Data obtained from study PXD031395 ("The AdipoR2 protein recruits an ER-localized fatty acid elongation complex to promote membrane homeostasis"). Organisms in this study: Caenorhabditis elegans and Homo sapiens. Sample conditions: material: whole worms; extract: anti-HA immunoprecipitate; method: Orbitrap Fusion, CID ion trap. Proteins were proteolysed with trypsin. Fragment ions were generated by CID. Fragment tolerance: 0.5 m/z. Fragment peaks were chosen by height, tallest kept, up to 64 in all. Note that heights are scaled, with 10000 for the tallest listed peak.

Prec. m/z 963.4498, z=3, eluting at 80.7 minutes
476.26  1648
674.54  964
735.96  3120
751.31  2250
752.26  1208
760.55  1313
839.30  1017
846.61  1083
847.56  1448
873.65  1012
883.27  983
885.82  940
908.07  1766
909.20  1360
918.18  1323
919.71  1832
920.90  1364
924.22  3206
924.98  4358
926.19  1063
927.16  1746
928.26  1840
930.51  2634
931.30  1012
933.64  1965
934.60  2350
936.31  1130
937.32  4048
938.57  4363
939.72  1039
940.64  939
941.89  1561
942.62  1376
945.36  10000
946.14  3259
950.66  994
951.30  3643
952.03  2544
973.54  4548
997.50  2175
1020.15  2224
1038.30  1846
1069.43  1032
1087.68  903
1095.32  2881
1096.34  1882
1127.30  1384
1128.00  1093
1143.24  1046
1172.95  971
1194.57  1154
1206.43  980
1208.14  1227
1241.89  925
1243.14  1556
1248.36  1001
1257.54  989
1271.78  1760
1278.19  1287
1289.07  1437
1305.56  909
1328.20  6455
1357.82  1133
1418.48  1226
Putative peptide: NM(+15.99)ITGTSQADCAVLVVACGTGEFEAGISK - 0.85
Mods: oxidation on M2; Formula: C120H198N32O44S3; Mass error: -4.4 ppm; Matched intensity: 24%; Protein: Elongation factor 1-alpha (eef-1A.1, P53013); Protein positions: 101-129; Residues the ladder does not order: N1-I3, G5-T6, S7-C18, G21-E22, E24-A25, S28-K29
Explained peaks:
751.31: y7
937.32: y9
1038.30: y10
1095.32: y11
1128.00: y23^2
1257.54: y26^2
476.26: b4
1069.43: b22^2
1143.24: b23^2
1243.14: b25^2
1271.78: b26^2
1328.20: b27^2
752.26: y7 M+1
1096.34: y11 M+1